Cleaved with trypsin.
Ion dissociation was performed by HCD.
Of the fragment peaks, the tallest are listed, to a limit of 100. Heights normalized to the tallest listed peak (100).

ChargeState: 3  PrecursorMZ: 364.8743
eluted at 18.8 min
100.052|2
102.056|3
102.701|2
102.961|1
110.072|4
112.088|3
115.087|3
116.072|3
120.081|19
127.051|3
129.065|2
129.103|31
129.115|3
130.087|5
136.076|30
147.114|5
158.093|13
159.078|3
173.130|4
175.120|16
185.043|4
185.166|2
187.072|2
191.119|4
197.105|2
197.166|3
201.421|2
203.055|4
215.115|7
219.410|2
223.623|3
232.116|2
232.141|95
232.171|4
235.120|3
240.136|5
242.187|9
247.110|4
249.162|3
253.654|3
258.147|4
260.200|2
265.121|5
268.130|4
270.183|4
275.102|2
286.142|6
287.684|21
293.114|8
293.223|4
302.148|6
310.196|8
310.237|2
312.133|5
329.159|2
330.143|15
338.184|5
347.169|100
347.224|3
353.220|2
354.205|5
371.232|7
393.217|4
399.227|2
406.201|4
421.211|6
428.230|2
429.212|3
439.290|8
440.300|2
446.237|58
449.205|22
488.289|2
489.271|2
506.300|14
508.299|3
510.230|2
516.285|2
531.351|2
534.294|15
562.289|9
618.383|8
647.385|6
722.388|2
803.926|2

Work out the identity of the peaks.
175.120 y1 +R | 232.141 y2 +G | 347.169 y3 +N[+0.9840] | 446.237 y4 +V | 223.623 y4²⁺ | 722.388 y6 +YI | 242.187 b2 +IK | 371.232 b3 +E | 534.294 b4 +Y | 647.385 b5 +I | 158.093 y1-NH3 | 215.115 y2-NH3 | 329.159 y3-H2O | 330.143 y3-NH3 | 428.230 y4-H2O | 429.212 y4-NH3 | 353.220 b3-H2O | 354.205 b3-NH3 | 516.285 b4-H2O | 506.300 a4 | 240.136 internal KE-H2O | 258.147 internal KE | 265.121 internal EY-CO | 275.102 internal EY-H2O | 293.114 internal EY | 406.201 internal EYI | 421.211 internal KEY | 102.056 Imm-E | 112.088 Imm-R-NH3 | 129.115 Imm-R | 136.076 Imm-Y

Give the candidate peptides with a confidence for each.
IKEYIVN[+0.9840]GR (prob. 98%)

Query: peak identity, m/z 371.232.
The identity of the m/z 371.232 peak is b3: the first 3 residues (IKE), charge 1+.